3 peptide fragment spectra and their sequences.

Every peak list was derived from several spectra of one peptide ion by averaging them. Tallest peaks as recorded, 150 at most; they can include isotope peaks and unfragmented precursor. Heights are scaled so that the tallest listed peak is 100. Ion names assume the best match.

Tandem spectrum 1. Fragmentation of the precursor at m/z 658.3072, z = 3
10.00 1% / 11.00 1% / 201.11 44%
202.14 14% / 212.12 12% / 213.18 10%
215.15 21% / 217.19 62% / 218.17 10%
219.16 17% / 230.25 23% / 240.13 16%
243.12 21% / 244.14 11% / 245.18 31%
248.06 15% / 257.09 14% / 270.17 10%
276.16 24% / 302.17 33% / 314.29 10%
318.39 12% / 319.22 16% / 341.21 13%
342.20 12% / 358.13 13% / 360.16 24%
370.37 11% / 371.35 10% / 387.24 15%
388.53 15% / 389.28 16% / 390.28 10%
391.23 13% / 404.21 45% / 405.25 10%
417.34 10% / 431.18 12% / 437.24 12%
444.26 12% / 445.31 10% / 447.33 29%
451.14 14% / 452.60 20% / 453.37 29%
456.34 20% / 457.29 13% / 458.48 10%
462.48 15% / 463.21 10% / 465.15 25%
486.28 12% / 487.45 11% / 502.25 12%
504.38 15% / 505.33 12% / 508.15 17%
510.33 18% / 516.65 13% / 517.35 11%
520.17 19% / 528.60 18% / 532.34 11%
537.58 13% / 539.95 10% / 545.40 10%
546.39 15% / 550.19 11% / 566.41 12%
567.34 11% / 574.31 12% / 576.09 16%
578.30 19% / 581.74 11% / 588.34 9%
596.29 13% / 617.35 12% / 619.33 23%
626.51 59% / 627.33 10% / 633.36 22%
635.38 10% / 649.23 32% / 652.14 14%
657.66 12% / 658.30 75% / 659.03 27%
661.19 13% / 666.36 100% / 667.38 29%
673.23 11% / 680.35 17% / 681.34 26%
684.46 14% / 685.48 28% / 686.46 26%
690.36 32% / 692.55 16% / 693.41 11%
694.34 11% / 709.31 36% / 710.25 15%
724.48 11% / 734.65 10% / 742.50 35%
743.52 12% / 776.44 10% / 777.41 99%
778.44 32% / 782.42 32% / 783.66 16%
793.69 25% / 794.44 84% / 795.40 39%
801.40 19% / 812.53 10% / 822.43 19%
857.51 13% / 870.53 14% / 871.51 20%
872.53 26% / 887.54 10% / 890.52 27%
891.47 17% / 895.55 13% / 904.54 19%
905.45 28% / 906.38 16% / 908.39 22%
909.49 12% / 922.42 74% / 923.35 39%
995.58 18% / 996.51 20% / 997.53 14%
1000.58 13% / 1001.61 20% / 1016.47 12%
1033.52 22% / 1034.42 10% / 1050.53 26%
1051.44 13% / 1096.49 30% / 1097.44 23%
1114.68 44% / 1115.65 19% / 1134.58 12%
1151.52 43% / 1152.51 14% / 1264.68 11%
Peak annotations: 276.16 is y2 +TR, 404.21 is y3 +Q, 666.36 is y5 +FD, 794.44 is y6 +Q, 922.42 is y7 +Q, 1050.53 is y8 +Q, 1151.52 is y9 +T, 1264.68 is y10 +I, 245.18 is b2 +ML, 360.16 is b3 +D, 709.31 is b6 +EGY, 822.43 is b7 +I, 387.24 is y3-NH3, 502.25 is y4-NH3, 217.19 is a2, 905.45 is y7-NH3 or b8-H2O, 1033.52 is b9-H2O or y8-NH3, 405.25 is y3 M+1, 667.38 is y5 M+1, 710.25 is b6 M+1, 795.40 is y6 M+1, 923.35 is y7 M+1, 1152.51 is y9 M+1
What it could be: {"MLDEGYITQQQFDQTR": "high, 99%"}
Monoisotopic mass: 1971.8996 Da | Explained intensity: 26% | Organism: Escherichia coli

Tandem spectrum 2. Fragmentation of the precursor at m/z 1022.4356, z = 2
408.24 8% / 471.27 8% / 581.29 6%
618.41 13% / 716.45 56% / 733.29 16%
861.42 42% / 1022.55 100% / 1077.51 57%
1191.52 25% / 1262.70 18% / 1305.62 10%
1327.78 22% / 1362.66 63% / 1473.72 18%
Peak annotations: 618.41 is y6, 733.29 is y7 +D, 861.42 is y9 +GA, 1077.51 is y11 +SE, 1191.52 is y12 +N, 1305.62 is y13 +N, 1362.66 is y14 +G, 1473.72 is y15-NH3
What it could be: {"EYNFQGNNSEGADAQTGNK": "fairly high, 90%"}
Monoisotopic mass: 2042.8566 Da | Explained intensity: 53% | Organism: Escherichia coli

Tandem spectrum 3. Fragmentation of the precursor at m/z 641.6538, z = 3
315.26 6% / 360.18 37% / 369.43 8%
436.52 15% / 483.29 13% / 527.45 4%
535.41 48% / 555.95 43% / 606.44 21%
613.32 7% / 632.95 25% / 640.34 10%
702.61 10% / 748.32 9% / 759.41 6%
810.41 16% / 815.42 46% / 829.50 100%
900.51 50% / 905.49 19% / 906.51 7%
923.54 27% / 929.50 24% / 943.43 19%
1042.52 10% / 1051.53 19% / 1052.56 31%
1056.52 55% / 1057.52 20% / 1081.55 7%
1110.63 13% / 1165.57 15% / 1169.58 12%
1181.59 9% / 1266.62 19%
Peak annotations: 1051.53 is b10, 1165.57 is b11 +N, 1266.62 is b12 +T, 702.61 is b13++ +H, 905.49 is b9-NH3, 815.42 is b15-H2O++
What it could be: {"Q(pyro)ANRGEVALENTHPFTR": "fairly high, 90%"}
Monoisotopic mass: 1921.9395 Da | Explained intensity: 16% | Organism: Escherichia coli

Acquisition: Sampled organism(s): Escherichia coli. The experiment used HCD for fragmentation. Expect fragment mass errors of up to 0.5 m/z.